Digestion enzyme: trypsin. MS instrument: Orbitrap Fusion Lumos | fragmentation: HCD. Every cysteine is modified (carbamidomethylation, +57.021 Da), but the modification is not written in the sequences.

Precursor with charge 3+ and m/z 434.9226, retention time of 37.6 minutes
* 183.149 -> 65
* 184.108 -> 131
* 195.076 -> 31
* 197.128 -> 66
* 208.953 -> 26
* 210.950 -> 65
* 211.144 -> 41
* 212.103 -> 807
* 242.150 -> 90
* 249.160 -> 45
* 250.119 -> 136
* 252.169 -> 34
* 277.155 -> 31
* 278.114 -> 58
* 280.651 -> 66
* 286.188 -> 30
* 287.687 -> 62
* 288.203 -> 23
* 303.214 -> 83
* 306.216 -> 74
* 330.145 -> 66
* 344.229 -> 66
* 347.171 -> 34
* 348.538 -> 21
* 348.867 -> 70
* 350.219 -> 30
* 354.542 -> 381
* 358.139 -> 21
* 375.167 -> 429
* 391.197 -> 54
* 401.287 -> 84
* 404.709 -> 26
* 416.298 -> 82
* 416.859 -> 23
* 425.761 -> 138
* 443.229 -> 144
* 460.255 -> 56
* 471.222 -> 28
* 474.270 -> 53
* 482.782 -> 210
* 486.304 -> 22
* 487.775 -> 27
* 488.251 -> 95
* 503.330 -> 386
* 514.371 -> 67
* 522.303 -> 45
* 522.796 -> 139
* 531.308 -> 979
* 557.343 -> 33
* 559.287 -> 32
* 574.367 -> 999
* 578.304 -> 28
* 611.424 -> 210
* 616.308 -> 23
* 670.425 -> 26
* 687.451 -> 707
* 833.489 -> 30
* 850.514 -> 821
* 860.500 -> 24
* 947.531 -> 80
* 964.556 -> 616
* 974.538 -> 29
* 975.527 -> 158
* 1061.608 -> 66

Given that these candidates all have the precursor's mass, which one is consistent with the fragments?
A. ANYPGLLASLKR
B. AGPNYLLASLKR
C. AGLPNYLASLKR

C: AGLPNYLASLKR.

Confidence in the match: 0.99
Peak identities: 303.214: y2, 416.298: y3, 503.330: y4, 252.169: y4²⁺, 574.367: y5, 287.687: y5²⁺, 687.451: y6, 344.229: y6²⁺, 850.514: y7, 425.761: y7²⁺, 964.556: y8, 482.782: y8²⁺, 1061.608: y9, 531.308: y9²⁺, 354.542: y9³⁺, 242.150: b3, 616.308: b6, 286.188: y2-NH3, 486.304: y4-NH3, 557.343: y5-NH3, 670.425: y6-NH3, 833.489: y7-NH3, 947.531: y8-NH3, 474.270: y8-NH3²⁺, 522.303: y9-H2O²⁺, 522.796: y9-NH3²⁺, 183.149: internal LP-CO, 184.108: internal PN-CO, 211.144: internal LP, 212.103: internal PN, 249.160: internal YL-CO, 250.119: internal NY-CO, 277.155: internal YL, 278.114: internal NY, 375.167: internal PNY, 391.197: internal NYL, 488.251: internal LPNY, 559.287: internal PNYLA
Probably mixed in: KHNPTIPILLR [z=3] - 288.203: y2, 401.287: y3, 514.371: y4, 578.304: b5, 611.424: y5